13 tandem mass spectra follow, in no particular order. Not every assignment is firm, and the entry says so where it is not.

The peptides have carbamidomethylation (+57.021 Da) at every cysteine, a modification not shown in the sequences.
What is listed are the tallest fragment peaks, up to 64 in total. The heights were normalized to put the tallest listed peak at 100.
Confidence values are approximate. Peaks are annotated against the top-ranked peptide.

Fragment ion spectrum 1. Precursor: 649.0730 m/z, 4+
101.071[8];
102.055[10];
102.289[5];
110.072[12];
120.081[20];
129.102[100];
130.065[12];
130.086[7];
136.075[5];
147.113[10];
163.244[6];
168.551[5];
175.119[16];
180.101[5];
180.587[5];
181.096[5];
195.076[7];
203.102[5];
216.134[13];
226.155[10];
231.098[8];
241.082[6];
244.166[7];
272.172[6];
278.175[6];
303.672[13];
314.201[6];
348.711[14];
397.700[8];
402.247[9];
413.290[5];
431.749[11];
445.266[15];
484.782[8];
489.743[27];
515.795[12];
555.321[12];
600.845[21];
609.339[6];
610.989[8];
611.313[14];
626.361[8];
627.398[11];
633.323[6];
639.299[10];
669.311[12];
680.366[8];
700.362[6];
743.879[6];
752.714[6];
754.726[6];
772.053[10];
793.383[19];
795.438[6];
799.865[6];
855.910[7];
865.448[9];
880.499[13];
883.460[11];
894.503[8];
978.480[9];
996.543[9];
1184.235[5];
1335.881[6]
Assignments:
| m/z | ion |
|---|---|
| 102.055 | E immonium |
| 175.119 | y1 |
| 216.134 | b2 |
| 314.201 | y6²⁺ |
| 348.711 | y7-H3PO4²⁺ |
| 397.700 | y7²⁺ |
| 402.247 | y4 |
| 489.743 | y9²⁺ |
| 555.321 | b10²⁺ |
| 627.398 | y6 |
| 669.311 | y12²⁺ |
| 743.879 | b13²⁺ |
| 793.383 | y21³⁺ |
| 855.910 | y15²⁺ |
| 865.448 | b8-H2O |
| 880.499 | y9-H3PO4 |
| 883.460 | b8 |
| 978.480 | y9 |
| 996.543 | b9 |
Sequence: SKSERPPTILM[Oxidation]TEEPSS[Phospho]PKGAVR 98%
Precursor neutral mass: 2592.263 Da

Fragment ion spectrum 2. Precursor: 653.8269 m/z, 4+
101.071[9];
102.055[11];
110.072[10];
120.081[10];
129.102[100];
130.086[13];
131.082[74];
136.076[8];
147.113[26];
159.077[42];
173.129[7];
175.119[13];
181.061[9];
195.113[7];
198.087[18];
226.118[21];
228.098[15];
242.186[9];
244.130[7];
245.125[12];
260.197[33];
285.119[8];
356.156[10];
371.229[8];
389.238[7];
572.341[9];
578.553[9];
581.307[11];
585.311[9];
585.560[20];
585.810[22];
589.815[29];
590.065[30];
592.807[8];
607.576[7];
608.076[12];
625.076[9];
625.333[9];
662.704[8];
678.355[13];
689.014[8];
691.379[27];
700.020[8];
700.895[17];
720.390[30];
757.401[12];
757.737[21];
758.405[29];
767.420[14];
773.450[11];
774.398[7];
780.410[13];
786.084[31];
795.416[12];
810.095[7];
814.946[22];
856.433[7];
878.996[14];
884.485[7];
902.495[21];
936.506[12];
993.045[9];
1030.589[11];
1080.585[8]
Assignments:
| m/z | ion |
|---|---|
| 101.071 | Q immonium |
| 102.055 | E immonium |
| 129.102 | y1-H2O |
| 130.086 | y1-NH3 |
| 131.082 | a2 |
| 147.113 | y1 |
| 159.077 | b2 |
| 228.098 | b3-H3PO4 |
| 242.186 | y2-H2O |
| 244.130 | int. DK |
| 260.197 | y2 |
| 356.156 | b4-H3PO4 |
| 371.229 | y3-H2O |
| 389.238 | y3 |
| 572.341 | y9²⁺ |
| 691.379 | y17³⁺ |
| 700.895 | y11²⁺ |
| 720.390 | y18³⁺ |
| 758.405 | y12²⁺ |
| 773.450 | y6 |
| 814.946 | y13²⁺ |
| 878.996 | y14²⁺ |
| 884.485 | y7-H2O |
| 902.495 | y7 |
| 936.506 | y15²⁺ |
| 993.045 | y16²⁺ |
| 1030.589 | y8 |
Sequence: SAS[Phospho]QSSLDKLDQELKEQQKELK 60%; or SASQSS[Phospho]LDKLDQELKEQQKELK 20%; or SASQS[Phospho]SLDKLDQELKEQQKELK 15%
The peaks do not settle the modification site.
Precursor neutral mass: 2611.278 Da

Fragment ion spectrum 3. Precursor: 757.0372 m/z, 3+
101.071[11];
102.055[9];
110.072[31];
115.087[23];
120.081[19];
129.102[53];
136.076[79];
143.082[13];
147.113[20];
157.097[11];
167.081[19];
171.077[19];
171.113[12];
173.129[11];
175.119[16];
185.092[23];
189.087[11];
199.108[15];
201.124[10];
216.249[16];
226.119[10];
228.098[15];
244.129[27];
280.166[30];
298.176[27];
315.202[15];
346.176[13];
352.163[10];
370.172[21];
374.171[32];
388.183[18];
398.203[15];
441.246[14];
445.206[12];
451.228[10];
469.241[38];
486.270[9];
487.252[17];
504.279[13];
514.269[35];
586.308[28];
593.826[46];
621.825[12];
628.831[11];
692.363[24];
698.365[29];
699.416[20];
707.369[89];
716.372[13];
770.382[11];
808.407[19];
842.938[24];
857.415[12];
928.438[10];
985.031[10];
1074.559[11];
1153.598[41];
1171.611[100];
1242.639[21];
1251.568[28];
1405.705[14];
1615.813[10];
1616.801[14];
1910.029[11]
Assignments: none
Sequence: no confident match
Precursor neutral mass: 2268.090 Da

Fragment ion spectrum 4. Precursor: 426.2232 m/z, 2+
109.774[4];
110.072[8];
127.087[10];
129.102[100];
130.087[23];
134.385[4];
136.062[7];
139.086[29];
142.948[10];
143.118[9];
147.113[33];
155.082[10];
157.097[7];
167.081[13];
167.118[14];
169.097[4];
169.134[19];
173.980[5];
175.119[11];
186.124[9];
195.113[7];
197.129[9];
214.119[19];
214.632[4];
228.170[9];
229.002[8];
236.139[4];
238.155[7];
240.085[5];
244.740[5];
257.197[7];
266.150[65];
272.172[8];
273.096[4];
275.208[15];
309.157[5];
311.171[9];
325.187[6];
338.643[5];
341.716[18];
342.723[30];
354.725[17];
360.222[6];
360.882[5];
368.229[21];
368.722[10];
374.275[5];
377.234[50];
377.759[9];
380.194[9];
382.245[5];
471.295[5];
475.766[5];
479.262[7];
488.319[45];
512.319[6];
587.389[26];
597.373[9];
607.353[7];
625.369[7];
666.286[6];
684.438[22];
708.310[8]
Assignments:
| m/z | ion |
|---|---|
| 129.102 | y1-H2O |
| 130.087 | y1-NH3 |
| 147.113 | y1 |
| 167.081 | b2-H3PO4 |
| 342.723 | y6²⁺ |
| 377.234 | p-H3PO4²⁺ |
| 587.389 | y5 |
| 607.353 | b6-H3PO4 |
| 684.438 | y6 |
Sequence: S[Phospho]PQKIAK 99%
Precursor neutral mass: 850.432 Da

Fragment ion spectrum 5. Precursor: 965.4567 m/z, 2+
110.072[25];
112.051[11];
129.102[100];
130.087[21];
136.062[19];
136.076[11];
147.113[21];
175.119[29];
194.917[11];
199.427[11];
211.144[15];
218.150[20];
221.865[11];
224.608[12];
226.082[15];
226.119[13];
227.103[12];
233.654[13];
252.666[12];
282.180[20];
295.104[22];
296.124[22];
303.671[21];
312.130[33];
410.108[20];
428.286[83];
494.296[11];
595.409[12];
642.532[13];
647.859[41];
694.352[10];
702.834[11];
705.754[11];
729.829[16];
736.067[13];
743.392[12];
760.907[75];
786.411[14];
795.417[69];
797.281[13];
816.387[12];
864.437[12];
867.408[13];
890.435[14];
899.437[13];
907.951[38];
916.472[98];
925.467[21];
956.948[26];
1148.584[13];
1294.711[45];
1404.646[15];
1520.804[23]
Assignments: none
Sequence: unidentified
Precursor neutral mass: 1928.899 Da

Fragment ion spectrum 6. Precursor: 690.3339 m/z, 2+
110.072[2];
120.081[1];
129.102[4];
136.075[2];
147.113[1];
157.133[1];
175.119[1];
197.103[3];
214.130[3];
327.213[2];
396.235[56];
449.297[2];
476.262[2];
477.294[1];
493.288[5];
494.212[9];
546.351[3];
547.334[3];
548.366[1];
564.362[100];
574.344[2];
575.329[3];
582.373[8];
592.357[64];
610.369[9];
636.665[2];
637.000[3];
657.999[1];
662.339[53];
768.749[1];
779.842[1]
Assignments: none
Sequence: not identified
Precursor neutral mass: 1378.653 Da

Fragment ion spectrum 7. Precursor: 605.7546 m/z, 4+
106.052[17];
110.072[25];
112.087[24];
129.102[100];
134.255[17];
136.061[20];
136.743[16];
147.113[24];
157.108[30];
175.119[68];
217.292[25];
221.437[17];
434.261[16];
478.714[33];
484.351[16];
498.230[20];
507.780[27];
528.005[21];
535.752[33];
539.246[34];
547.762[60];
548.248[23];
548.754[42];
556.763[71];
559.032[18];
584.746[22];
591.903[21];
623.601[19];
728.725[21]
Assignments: none
Sequence: none found
Precursor neutral mass: 2418.989 Da

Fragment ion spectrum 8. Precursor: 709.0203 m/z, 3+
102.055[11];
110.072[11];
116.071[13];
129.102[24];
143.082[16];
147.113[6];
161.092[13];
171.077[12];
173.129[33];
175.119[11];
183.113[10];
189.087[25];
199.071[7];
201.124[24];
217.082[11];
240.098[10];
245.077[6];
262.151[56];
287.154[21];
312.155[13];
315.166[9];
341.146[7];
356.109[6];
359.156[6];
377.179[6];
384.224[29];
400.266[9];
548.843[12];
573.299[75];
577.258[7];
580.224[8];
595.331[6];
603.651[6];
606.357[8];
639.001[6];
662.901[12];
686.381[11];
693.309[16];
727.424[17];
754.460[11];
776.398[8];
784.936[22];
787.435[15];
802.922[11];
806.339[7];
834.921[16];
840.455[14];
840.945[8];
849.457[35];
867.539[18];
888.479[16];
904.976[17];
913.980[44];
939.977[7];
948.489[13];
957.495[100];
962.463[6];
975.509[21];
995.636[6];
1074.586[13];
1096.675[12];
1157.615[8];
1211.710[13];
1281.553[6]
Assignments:
| m/z | ion |
|---|---|
| 102.055 | E immonium |
| 129.102 | y1-H2O |
| 147.113 | y1 |
| 173.129 | a2 |
| 183.113 | b2-H2O |
| 189.087 | int. SE-CO |
| 199.071 | int. SE-H2O |
| 201.124 | b2 |
| 217.082 | int. SE |
| 245.077 | int. ED |
| 312.155 | b3-H2O |
| 384.224 | y4-H3PO4 |
| 548.843 | y10-H3PO4²⁺ |
| 577.258 | y5-H2O |
| 606.357 | y11-H3PO4²⁺ |
| 662.901 | y12-H3PO4²⁺ |
| 727.424 | y13-H3PO4²⁺ |
| 754.460 | y7-H3PO4 |
| 776.398 | y13²⁺ |
| 784.936 | y14-H3PO4²⁺ |
| 849.457 | y15-H3PO4²⁺ |
| 867.539 | y8-H3PO4 |
| 913.980 | y16-H3PO4²⁺ |
| 948.489 | y8-NH3 |
| 957.495 | y17-H3PO4²⁺ |
| 995.636 | y9-H3PO4 |
| 1096.675 | y10-H3PO4 |
| 1211.710 | y11-H3PO4 |
Sequence: ISEEDELDTKLTRIPS[Phospho]AK 75%; or ISEEDELDTKLT[Phospho]RIPSAK 25%
The peaks do not settle the modification site.
Precursor neutral mass: 2124.039 Da

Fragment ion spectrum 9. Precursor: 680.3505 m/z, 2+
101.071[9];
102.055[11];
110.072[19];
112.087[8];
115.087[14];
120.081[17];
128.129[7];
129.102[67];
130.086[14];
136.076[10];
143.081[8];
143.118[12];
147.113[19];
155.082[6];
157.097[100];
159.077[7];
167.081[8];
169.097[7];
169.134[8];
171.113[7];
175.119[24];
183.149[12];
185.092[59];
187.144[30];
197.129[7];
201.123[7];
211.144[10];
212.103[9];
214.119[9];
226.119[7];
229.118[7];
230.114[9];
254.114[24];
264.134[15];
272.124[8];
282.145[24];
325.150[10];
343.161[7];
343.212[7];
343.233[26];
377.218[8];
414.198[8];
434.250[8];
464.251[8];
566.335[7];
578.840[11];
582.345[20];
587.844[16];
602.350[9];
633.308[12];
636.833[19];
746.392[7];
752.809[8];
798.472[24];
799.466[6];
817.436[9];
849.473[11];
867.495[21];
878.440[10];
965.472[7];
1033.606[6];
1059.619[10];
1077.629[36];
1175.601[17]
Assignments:
| m/z | ion |
|---|---|
| 129.102 | y1-H2O |
| 130.086 | y1-NH3 |
| 147.113 | y1 |
| 157.097 | a2 |
| 159.077 | int. GT |
| 167.081 | b2-H2O |
| 169.134 | int. PV-CO |
| 183.149 | int. PL-CO |
| 185.092 | b2 |
| 197.129 | int. PV |
| 211.144 | int. PL |
| 264.134 | b3-H2O |
| 282.145 | b3 |
| 343.233 | y3 |
| 377.218 | b4-H2O |
| 434.250 | y9-H3PO4²⁺ |
| 464.251 | b5-H3PO4 |
| 587.844 | y12-H3PO4²⁺ |
| 602.350 | y6 |
| 636.833 | y12²⁺ |
| 798.472 | y8 |
| 799.466 | y8 iso1 |
| 867.495 | y9-H3PO4 |
| 965.472 | y9 |
| 1077.629 | y11-H3PO4 |
| 1175.601 | y11 |
Sequence: SPPLS[Phospho]PVGTTPVK 99%
Precursor neutral mass: 1358.686 Da

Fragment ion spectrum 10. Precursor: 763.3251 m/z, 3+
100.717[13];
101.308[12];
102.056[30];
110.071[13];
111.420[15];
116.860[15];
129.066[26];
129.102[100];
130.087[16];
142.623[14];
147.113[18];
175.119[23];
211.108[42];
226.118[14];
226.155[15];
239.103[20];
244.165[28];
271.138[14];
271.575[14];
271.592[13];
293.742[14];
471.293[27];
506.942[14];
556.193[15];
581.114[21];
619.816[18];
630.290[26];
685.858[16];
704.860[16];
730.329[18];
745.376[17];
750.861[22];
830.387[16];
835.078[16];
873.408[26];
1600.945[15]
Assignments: none
Sequence: no reliable match
Precursor neutral mass: 2286.953 Da

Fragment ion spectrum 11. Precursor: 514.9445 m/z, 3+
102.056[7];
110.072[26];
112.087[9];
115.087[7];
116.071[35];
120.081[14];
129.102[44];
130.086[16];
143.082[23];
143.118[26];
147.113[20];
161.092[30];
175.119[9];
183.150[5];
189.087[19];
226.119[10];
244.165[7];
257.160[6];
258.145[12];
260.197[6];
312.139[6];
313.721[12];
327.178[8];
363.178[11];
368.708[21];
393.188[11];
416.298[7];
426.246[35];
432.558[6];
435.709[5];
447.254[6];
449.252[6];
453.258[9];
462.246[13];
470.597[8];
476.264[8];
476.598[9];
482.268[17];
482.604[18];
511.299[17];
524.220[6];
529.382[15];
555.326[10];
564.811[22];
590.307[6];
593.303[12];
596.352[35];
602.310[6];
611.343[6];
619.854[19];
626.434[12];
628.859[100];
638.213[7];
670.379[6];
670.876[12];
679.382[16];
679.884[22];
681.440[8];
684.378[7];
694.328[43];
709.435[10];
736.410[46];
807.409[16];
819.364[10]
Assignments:
| m/z | ion |
|---|---|
| 110.072 | H immonium |
| 112.087 | R-NH3 immonium |
| 129.102 | y1-H2O |
| 130.086 | y1-NH3 |
| 147.113 | y1 |
| 257.160 | y2-H2O |
| 258.145 | y2-NH3 |
| 327.178 | b3-H3PO4 |
| 363.178 | int. PQH |
| 368.708 | y6²⁺ |
| 426.246 | b4-H3PO4 |
| 462.246 | int. PQHV |
| 476.264 | int. LPQH |
| 511.299 | y4 |
| 524.220 | b4 |
| 590.307 | int. PQHVQ |
| 596.352 | b6-H3PO4 |
| 694.328 | b6 |
| 709.435 | b7-H3PO4 |
| 736.410 | y6 |
| 807.409 | b7 |
Sequence: RS[Phospho]TVLGLPQHVQK 60%; or RST[Phospho]VLGLPQHVQK 40%
The peaks do not settle the modification site.
Precursor neutral mass: 1541.812 Da

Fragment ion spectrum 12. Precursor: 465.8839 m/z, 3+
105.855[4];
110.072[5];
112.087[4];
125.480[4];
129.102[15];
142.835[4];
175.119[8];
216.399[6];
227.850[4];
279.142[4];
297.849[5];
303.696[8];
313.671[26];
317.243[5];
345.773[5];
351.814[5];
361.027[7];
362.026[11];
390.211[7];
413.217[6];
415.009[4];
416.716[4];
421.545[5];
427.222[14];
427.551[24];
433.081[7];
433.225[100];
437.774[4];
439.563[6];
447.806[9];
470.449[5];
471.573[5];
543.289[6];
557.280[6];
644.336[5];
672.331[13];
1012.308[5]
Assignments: none
Sequence: not identified
Precursor neutral mass: 1394.630 Da

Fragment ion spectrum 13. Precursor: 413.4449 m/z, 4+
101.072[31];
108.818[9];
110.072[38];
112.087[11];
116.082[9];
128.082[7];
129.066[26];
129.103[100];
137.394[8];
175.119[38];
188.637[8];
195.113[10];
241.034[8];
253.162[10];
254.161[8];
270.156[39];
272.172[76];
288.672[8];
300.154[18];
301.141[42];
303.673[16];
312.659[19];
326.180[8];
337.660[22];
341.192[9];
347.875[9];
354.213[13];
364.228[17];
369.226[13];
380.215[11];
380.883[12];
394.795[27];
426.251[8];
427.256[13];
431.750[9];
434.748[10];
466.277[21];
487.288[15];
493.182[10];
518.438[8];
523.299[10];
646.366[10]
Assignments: none
Sequence: none found
Precursor neutral mass: 1649.750 Da

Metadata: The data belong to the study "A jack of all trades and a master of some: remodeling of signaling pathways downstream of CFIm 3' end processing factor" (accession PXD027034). Sample from Homo sapiens. The mass spectrometer was Q Exactive HF.